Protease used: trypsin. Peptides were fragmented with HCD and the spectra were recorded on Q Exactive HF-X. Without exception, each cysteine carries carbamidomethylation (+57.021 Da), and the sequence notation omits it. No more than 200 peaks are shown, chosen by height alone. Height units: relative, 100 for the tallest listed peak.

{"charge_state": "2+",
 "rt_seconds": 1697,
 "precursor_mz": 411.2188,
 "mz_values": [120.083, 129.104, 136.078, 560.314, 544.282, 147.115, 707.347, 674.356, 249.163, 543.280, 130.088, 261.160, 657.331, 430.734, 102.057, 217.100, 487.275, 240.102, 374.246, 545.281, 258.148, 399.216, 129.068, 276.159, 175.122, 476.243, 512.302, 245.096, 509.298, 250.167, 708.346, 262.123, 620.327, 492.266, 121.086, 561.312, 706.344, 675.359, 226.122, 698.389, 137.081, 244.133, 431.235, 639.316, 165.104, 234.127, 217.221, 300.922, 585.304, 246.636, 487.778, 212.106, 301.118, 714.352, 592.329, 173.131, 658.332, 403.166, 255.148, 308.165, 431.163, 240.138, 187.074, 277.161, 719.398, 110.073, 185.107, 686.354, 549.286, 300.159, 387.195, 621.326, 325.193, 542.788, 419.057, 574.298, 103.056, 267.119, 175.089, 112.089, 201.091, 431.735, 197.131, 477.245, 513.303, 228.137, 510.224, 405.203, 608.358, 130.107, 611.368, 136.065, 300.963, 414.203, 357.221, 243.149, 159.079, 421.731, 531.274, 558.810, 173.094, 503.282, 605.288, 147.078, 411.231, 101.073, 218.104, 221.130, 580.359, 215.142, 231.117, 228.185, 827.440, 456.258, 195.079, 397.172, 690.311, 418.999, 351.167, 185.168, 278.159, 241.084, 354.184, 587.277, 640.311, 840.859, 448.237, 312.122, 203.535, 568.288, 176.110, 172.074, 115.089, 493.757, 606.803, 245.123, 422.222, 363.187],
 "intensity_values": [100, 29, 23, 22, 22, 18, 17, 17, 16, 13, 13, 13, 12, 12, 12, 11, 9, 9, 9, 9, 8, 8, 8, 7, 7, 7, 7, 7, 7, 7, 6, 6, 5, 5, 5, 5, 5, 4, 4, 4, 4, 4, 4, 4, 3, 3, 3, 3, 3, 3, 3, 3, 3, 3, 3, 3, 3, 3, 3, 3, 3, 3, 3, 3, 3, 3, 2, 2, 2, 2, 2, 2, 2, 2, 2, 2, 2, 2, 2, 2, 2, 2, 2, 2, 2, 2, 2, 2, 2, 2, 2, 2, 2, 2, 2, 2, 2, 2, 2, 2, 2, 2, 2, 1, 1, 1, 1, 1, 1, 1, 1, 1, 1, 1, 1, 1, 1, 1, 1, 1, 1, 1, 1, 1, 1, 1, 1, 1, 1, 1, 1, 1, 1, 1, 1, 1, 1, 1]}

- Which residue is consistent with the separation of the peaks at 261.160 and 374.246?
  Between the peaks lies a gap of 113.086, matching leucine or isoleucine (L/I), for which the residue mass is 113.084.

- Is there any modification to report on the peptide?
  Negative.

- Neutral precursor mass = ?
  The m/z less the proton mass (1.00728), all multiplied by 2, is 820.423 Da.

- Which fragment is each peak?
    102.057 E immonium
  120.083 F immonium
  121.086 F immonium iso1
  129.104 y1-H2O
  130.088 y1-NH3
  130.107 y1-H2O iso1
  147.115 y1
  234.127 a2
  243.149 y2-H2O
  244.133 y2-NH3
  245.096 b2-NH3
  261.160 y2
  262.123 b2
  300.159 GEL internal
  301.118 NGE internal
  357.221 y3-NH3
  374.246 y3
  414.203 NGEL internal
  431.163 b4-NH3
  560.314 y5
  561.312 y5 iso1
  657.331 y6-NH3
  658.332 y6-NH3 iso1
  674.356 y6
  675.359 y6 iso1

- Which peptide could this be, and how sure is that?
  FNGELNK, probability 99%

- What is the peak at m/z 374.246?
  m/z 374.246 = y3; the last 3 residues (LNK), charge 1+.

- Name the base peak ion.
  m/z 120.083, ion F immonium, the immonium ion of phenylalanine.